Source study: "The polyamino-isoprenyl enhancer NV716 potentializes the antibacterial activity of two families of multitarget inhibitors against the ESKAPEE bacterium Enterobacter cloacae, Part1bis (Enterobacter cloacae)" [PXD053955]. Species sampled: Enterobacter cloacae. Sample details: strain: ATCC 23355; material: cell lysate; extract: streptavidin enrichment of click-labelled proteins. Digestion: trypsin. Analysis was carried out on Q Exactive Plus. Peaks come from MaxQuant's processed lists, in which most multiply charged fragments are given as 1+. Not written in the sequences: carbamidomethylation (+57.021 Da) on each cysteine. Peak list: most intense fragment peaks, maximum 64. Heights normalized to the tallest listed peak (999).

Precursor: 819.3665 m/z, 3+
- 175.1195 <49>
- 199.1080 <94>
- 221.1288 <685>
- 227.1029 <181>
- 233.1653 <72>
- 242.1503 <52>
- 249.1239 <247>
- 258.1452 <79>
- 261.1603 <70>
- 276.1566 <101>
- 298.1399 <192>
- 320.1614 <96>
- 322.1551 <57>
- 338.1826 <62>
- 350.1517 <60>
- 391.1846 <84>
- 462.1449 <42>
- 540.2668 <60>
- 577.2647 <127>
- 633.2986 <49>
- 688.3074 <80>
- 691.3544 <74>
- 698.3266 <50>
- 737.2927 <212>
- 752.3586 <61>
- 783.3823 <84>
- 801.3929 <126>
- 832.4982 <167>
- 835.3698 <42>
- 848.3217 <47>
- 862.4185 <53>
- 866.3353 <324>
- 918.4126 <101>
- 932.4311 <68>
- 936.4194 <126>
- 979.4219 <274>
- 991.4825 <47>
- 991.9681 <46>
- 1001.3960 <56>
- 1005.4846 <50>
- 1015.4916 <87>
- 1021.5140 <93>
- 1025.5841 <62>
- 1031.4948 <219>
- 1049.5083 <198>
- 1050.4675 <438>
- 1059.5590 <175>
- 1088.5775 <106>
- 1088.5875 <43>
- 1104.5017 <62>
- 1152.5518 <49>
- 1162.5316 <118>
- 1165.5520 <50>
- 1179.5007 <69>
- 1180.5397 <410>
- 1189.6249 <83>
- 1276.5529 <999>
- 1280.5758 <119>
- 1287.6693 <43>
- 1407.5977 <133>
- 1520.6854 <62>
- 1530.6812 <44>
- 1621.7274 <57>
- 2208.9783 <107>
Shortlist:
1. TFAYTNHTLMPEALECWDEK (almost certain)
Calculated mass: 2455.0824 Da
Share of listed intensity explained: 72%
Bonds covered: 15 of 19
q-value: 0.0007
Ions assigned: 276.1566 = y2, 391.1846 = y3, 577.2647 = y4, 737.2927 = y5, 866.3353 = y6, 979.4219 = y7, 1050.4675 = y8, 1179.5007 = y9, 1276.5529 = y10, 1407.5977 = y11, 1520.6854 = y12, 1621.7274 = y13, 1104.5017 = y18²⁺, 249.1239 = b2, 320.1614 = b3, 698.3266 = b6, 835.3698 = b7, 936.4194 = b8, 1049.5083 = b9, 1180.5397 = b10, 258.1452 = y2-H2O, 848.3217 = y6-H2O, 918.4126 = b8-H2O, 1031.4948 = b9-H2O, 1162.5316 = b10-H2O, 221.1288 = a2, 1021.5140 = a9, 1152.5518 = a10, 199.1080 = int PE-CO, 227.1029 = int PE, 298.1399 = int PEA, 462.1449 = int CWD, 540.2668 = int PEALE